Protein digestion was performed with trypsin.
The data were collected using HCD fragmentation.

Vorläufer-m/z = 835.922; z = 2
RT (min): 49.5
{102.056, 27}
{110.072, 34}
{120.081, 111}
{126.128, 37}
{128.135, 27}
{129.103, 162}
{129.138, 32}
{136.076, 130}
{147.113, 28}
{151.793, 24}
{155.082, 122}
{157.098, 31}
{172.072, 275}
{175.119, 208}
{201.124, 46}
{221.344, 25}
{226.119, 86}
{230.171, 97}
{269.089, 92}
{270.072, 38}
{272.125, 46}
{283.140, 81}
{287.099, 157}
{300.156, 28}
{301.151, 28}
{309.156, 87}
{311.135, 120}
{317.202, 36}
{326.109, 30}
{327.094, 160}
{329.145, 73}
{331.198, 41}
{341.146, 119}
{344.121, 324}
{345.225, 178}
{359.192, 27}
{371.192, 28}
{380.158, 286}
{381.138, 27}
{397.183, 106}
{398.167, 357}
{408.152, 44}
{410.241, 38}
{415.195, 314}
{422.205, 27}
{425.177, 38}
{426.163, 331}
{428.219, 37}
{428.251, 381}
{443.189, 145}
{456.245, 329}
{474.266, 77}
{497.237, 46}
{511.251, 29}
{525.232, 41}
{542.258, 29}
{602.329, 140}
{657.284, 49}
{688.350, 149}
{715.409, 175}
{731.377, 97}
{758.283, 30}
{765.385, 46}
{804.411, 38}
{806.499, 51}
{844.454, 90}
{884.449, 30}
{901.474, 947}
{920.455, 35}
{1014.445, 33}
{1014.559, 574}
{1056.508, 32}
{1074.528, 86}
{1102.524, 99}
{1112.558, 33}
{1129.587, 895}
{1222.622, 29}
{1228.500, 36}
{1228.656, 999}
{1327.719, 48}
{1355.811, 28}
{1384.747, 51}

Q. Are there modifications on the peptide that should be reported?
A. Modifications to report: none.

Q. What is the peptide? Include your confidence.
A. NGDGVVDIGELQEGLR
Conf.: confident, 99%

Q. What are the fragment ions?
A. 175.12 y1, 345.23 y3, 474.27 y4, 602.33 y5, 715.41 y6, 844.45 y7, 901.47 y8, 1014.56 y9, 1129.59 y10, 1228.66 y11, 1327.72 y12, 1384.75 y13, 172.07 b2, 287.10 b3, 344.12 b4, 443.19 b5, 542.26 b6, 657.28 b7, 884.45 y8-NH3, 1112.56 y10-NH3, 269.09 b3-H2O, 270.07 b3-NH3, 326.11 b4-H2O, 327.09 b4-NH3, 425.18 b5-H2O, 426.16 b5-NH3, 525.23 b6-NH3, 415.20 a5, 129.10 int(GV-CO), 157.10 int(GV), 272.13 int(DGV), 300.16 int(IGE), 329.15 int(GDGV), 371.19 int(ELQ), 102.06 imm E

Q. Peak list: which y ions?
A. y1, y3, y4, y5, y6, y7, y8, y9, y10, y11, y12 and y13.

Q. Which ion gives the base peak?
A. The identity of the m/z 1228.656 peak is y11: the last 11 residues (VDIGELQEGLR), charge 1+.

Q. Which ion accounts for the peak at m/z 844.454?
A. m/z 844.454 = y7; the last 7 residues (ELQEGLR), charge 1+.

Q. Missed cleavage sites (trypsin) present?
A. None.